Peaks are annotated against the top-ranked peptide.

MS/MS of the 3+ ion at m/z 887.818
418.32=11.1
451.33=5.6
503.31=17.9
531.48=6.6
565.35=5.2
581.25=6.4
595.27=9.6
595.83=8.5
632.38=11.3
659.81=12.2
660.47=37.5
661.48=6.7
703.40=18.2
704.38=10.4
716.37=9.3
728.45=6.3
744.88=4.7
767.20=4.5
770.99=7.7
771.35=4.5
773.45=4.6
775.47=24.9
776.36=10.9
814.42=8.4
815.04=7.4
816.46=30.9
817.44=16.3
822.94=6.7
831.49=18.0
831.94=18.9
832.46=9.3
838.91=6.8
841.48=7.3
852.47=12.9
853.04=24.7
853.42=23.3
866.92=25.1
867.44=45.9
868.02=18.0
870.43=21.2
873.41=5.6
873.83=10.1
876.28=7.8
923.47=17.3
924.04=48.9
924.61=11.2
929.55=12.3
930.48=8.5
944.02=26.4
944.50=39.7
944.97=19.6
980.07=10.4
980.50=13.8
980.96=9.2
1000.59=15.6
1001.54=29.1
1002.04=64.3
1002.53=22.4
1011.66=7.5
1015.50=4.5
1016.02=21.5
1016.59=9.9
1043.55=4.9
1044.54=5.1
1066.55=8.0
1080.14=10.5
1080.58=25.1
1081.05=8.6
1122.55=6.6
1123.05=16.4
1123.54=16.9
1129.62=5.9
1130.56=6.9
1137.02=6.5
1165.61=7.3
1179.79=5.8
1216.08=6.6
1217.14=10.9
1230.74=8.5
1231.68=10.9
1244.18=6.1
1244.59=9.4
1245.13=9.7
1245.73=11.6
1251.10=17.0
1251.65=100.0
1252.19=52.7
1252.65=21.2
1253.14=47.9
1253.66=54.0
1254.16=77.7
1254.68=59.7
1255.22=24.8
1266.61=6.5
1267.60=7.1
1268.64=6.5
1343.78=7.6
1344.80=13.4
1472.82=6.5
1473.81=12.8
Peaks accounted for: y5 at 503.31, y6 +E at 632.38, y7 +A at 703.40, y8 +I at 816.46, y9 +I at 929.55, y10 +A at 1000.59, y11 +E at 1129.62, y11²⁺ at 565.35, y12 +T at 1230.74, y13 +I at 1343.78, y14 +E at 1472.82, y17²⁺ +REE at 944.02, y18²⁺ +D at 1001.54, y20²⁺ +IE at 1123.05, b1 +(tmtpro)-I at 418.32, b2 +I at 531.48, b3 +E at 660.47, b4 +D at 775.47, b7²⁺ +REE at 595.27, b8²⁺ +E at 659.81, b9²⁺ +I at 716.37, b10²⁺ +T at 767.20, b11²⁺ +E at 831.49, b12²⁺ +A at 867.44, b13²⁺ +I at 923.47, b14²⁺ +I at 980.50, b15²⁺ +A at 1016.02, b16²⁺ +E at 1080.14, b20²⁺ at 1244.59, b6-NH3 at 1043.55, b3 M+1 at 661.48, y7 M+1 at 704.38, b4 M+1 at 776.36, y8 M+1 at 817.44, y9 M+1 at 930.48
Rank 1: (tmtpro)-IIEDREEEITEAIIAELGGTR, 0.99
Matched intensity: 31%
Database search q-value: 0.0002
Protein match: Aldehyde dehydrogenase (KY5_4437, A0A291QDC7)
Residues: 79-99
Observed mass: 2660.432 Da

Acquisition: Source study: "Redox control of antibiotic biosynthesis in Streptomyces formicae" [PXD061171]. The specimen is from Streptomyces formicae. Recorded for this sample: material: whole-cell biomass; medium: SFM agar; time: 5 days growth. The digesting enzyme was trypsin. Measured on Orbitrap Eclipse (CID). MS2 resolution: low (0.5 m/z tolerance).